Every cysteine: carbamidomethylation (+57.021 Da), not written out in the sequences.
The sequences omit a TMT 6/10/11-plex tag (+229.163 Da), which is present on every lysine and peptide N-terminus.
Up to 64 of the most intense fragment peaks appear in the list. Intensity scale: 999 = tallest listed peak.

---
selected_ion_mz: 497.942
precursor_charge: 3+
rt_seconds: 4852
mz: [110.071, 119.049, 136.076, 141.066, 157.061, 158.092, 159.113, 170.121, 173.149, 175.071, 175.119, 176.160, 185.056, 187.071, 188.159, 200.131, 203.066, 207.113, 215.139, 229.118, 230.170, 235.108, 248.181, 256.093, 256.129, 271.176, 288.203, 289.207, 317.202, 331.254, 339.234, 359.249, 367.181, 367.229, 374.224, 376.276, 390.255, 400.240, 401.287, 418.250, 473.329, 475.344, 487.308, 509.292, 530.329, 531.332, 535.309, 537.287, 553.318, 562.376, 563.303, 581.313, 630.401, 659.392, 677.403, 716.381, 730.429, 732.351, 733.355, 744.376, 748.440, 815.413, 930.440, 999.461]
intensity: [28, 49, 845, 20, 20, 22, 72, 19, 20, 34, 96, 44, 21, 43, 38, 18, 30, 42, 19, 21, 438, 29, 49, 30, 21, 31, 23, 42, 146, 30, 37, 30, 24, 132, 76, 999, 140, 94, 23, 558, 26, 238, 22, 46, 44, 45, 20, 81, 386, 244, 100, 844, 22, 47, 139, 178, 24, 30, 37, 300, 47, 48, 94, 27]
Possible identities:
1. STYYADSVK [0.99]
Chemical formula: C62[13C]8H108N12[15N]2O21
Theoretical neutral mass: 1490.8023 Da
Matched intensity: 82%
Backbone bonds with an ion: 8 of 8
Measured neutral mass: 1490.804 Da
Annotation: 136.076 immonium Y, 175.071 int(DS-CO), 185.056 int(DS-H2O), 187.071 int(AD), 203.066 int(DS), 207.113 int(YA-CO), 230.170 whole tag, 235.108 int(YA), 289.207 a_1, 317.202 b_1, 359.249 y_1-NH3, 376.276 y_1, 390.255 a_2, 400.240 b_2-H2O, 418.250 b_2, 475.344 y_2, 553.318 a_3, 562.376 y_3, 563.303 b_3-H2O, 581.313 b_3, 659.392 y_4-H2O, 677.403 y_4, 716.381 a_4, 730.429 y_5-H2O, 744.376 b_4, 748.440 y_5, 815.413 b_5, 930.440 b_6, 999.461 b_7-H2O

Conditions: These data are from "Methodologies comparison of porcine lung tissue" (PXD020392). Sample species: Sus scrofa domesticus. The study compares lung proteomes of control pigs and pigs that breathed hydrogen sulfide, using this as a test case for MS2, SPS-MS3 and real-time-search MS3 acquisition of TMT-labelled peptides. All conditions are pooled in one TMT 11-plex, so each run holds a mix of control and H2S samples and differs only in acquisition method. Enzymatic digestion was performed using trypsin. The mass spectrometer used was Orbitrap Fusion Lumos, with HCD as the fragmentation method.